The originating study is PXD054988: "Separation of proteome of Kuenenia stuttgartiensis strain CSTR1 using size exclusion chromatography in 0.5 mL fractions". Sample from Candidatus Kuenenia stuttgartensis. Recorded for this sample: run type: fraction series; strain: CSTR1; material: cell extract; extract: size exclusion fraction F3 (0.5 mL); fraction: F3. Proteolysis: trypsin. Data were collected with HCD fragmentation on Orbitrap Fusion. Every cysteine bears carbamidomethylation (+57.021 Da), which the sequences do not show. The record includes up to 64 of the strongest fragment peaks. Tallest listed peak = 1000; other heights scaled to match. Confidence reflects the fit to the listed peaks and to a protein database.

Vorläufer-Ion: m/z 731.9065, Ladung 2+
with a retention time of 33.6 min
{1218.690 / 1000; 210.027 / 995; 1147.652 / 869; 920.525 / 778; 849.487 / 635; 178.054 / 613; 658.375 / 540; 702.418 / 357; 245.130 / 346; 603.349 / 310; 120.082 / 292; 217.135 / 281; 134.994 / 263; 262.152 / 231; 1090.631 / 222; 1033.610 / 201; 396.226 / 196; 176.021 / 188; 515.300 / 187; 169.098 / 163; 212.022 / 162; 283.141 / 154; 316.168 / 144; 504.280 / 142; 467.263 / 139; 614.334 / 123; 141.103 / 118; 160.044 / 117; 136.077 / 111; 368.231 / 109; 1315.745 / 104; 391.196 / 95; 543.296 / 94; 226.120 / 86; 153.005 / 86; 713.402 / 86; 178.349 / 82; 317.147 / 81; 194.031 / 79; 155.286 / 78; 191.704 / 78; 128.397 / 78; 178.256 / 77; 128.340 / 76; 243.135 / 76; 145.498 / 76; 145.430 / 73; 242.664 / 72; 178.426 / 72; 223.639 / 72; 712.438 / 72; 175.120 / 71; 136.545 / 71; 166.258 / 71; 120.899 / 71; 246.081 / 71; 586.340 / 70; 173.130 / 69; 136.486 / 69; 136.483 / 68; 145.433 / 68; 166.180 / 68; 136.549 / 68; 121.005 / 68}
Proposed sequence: FPAGGLAFVVLESR (confident, 99%)
Formula: C69H107N17O18
Monoisotopic mass: 1461.7980 Da
Precursor error: +0.3 ppm
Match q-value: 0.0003
Organism: Kuenenia stuttgartiensis
Precursor neutral mass: 1461.798 Da
Order taken from the database: none
Peak identities:
  120.082 imm F
  141.103 internal-PA-CO
  169.098 internal-PA
  175.120 y1
  217.135 a2
  226.120 internal-PAG
  243.135 internal-LE
  245.130 b2
  262.152 y2
  283.141 internal-PAGG
  316.168 b3
  391.196 y3
  396.226 internal-PAGGL
  467.263 internal-PAGGLA
  504.280 y4
  515.300 a6
  543.296 b6
  586.340 a7
  603.349 y5
  614.334 b7
  658.375 y13 2+
  702.418 y6
  849.487 y7
  920.525 y8
  1033.610 y9
  1090.631 y10
  1147.652 y11
  1218.690 y12
  1315.745 y13